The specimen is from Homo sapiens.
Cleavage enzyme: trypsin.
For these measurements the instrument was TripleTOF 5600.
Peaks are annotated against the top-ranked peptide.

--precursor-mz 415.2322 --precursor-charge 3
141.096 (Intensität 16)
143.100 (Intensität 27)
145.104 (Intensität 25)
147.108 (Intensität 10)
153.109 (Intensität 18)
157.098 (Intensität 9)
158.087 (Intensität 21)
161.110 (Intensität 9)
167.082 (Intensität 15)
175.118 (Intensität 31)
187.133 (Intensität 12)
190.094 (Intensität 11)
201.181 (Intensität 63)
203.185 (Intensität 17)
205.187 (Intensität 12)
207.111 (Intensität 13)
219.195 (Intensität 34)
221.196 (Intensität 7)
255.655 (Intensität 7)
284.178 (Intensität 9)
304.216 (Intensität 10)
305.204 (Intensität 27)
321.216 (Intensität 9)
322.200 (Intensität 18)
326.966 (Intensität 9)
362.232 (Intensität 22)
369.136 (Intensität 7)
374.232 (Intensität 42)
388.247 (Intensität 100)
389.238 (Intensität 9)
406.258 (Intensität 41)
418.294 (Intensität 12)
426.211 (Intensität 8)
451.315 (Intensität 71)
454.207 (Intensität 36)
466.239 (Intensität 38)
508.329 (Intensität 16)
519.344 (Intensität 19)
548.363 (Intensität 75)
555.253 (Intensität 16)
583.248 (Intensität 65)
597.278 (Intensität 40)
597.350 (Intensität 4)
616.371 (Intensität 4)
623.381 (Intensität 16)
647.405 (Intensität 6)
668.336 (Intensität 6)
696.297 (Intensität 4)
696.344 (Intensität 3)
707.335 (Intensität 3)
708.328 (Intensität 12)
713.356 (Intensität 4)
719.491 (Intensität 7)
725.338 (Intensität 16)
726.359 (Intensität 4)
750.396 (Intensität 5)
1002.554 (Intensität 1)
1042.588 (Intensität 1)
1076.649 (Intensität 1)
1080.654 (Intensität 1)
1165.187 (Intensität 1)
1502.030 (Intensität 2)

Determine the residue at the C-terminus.
Arginine, R.

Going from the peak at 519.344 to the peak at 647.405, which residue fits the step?
Gap of 128.061 observed, consistent with residue mass 128.059 for glutamine (Q).

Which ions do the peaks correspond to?
175.118 is y1 | 466.239 is y4 | 597.278 is y5 | 725.338 is y6 | 406.258 is b1 | 519.344 is b2 | 647.405 is b3 | 707.335 is y6-H2O

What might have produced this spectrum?
(itraq8)-TIQMGSFR, 95%

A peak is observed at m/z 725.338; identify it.
m/z 725.338 is due to y6, that is, the last 6 residues (QMGSFR), charge 1+.